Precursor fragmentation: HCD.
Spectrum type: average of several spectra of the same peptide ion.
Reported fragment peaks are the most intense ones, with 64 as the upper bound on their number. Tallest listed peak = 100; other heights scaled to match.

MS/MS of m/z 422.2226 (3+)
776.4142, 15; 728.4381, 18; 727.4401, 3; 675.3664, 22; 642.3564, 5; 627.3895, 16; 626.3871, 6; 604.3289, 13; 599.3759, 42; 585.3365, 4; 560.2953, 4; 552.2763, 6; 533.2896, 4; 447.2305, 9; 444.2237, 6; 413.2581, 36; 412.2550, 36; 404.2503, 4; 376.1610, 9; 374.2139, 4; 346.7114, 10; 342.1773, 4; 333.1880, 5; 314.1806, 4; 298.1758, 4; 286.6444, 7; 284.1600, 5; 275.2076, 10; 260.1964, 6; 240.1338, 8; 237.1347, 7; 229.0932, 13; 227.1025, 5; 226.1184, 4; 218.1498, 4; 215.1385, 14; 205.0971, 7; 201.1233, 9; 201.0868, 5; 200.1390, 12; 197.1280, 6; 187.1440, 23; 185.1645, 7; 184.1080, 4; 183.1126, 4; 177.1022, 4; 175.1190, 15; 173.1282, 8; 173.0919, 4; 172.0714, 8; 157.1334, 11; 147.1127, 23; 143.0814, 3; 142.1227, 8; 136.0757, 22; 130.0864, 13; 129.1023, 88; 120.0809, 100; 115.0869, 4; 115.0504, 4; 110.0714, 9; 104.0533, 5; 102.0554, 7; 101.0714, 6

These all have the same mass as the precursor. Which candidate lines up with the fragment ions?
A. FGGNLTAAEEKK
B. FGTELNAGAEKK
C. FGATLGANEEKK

A
The b and y ions that match come to 9 for A, 4 for B and 5 for C.

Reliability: very strong
Interpreted peaks:
ion	m/z
immonium E	102.0554
immonium F	120.0809
y1-H2O	129.1023
y1-NH3	130.0864
y1	147.1127
a2	177.1022
b2	205.0971
internal GGN	229.0932
y2	275.2076
internal GGNL	342.1773
b4	376.1610
y3	404.2503
y4	533.2896
y5	604.3289
y6	675.3664
y7	776.4142